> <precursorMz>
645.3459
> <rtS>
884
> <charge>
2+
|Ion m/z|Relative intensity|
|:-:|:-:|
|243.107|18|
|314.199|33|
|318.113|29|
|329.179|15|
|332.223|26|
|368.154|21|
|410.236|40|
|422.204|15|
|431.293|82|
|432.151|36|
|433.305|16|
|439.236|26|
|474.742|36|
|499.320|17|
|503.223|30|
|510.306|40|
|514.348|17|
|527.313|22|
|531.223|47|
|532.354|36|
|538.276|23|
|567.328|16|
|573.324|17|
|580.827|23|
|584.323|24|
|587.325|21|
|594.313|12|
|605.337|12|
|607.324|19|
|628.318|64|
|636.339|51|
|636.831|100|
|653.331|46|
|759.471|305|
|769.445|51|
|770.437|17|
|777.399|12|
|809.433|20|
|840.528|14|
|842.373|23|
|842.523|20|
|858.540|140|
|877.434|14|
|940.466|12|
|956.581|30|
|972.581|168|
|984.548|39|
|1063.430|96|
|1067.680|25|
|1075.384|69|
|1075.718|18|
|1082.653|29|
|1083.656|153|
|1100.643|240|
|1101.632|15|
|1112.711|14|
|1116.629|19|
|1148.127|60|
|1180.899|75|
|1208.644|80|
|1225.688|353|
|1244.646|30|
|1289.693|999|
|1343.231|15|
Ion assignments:
1289.69  precursor
759.47  y7
1100.64  y10
972.58  y9
858.54  y8
636.83  precursor-NH3^2
431.29  y4
636.34  precursor-H2O^2
531.22  b4
432.15  b3
532.35  y5
1082.65  y10-H2O
318.11  b2
332.22  y3
842.37  b7-NH3
368.15  b3-CH4SO
329.18  internal-INT
840.53  y8-H2O
940.47  b8-H2O
Putative peptide: [Acetyl]-M[Oxidation]QNVINTVKGK
Match confidence: 99%
PTMs: acetylation on the N-terminus and oxidation on M1
Bonds covered: 7 of 10
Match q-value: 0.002

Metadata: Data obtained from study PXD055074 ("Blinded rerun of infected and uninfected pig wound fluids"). Origin (species): Sus scrofa domesticus. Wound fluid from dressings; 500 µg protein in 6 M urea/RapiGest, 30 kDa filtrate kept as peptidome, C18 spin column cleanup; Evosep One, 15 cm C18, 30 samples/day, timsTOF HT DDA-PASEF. Cleaved with trypsin. The experiment used timsTOF HT as its mass spectrometer.